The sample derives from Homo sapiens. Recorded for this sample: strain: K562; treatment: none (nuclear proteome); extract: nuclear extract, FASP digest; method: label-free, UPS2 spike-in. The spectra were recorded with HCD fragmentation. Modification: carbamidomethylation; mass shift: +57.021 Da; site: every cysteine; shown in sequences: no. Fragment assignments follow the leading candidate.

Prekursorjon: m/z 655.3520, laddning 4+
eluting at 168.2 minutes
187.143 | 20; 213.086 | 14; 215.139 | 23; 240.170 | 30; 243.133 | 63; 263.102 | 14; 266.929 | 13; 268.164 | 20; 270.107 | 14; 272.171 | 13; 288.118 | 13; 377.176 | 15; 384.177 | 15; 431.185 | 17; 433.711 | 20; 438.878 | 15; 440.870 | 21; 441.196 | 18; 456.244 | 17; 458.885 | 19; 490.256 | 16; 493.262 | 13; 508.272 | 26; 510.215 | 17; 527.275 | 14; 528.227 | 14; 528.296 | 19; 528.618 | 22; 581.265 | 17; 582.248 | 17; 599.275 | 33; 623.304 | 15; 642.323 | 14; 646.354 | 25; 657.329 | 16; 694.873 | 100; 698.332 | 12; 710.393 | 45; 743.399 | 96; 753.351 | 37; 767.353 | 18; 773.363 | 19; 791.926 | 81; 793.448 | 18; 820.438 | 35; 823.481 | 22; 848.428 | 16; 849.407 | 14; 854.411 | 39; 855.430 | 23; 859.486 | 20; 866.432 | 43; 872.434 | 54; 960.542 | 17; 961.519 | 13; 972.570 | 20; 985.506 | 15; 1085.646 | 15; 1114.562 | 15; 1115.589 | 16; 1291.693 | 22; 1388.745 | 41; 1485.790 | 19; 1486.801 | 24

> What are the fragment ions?
272.171: y2 | 710.393: y8 | 823.481: y9 | 960.542: y10 | 1291.693: y13 | 646.354: y13++ | 1388.745: y14 | 694.873: y14++ | 1485.790: y15 | 743.399: y15++ | 791.926: y16++ | 820.438: y17++ | 431.185: b4 | 599.275: b6 | 753.351: b8 | 866.432: b9 | 581.265: b6-H2O | 582.248: b6-NH3 | 848.428: b9-H2O | 849.407: b9-NH3 | 961.519: b10-H2O | 1115.589: b12-H2O | 268.164: PGI internal | 1486.801: y15 M+1

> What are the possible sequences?
1) QSTNPAPGILGPPPPSFHLGGPAVGPR (0.99)

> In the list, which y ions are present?
y2, y8, y9, y10, y13, y14, y15, y16 and y17.

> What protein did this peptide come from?
Matrin-3 (MATR3, P43243), residues 347 to 373.

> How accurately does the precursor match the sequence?
Referenced to the computed m/z of 655.3514, the error is +0.9 ppm.